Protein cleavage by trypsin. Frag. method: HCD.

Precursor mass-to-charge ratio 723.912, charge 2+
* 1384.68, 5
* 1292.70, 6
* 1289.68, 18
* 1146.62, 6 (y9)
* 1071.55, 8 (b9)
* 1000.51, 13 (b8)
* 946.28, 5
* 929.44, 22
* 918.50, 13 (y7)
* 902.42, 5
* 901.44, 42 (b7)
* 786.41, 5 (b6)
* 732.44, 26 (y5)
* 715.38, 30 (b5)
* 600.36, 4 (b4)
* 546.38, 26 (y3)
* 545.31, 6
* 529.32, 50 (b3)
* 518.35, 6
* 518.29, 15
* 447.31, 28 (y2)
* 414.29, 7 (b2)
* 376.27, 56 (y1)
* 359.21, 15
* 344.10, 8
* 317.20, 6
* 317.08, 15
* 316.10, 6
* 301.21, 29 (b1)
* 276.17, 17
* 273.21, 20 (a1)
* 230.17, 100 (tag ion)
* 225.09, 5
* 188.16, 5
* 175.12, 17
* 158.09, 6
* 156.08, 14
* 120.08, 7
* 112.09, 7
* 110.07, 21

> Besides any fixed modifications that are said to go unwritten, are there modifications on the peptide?
Yes, it bears a TMT 6/10/11-plex tag on the N-terminus and a TMT 6/10/11-plex tag on K10.

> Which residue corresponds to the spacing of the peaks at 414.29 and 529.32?
The distance between the peaks is 115.03, which fits the residue mass of aspartate (D), 115.03.

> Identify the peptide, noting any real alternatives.
* (tmt)-ALDADADVAK(tmt) [very strong, 99%]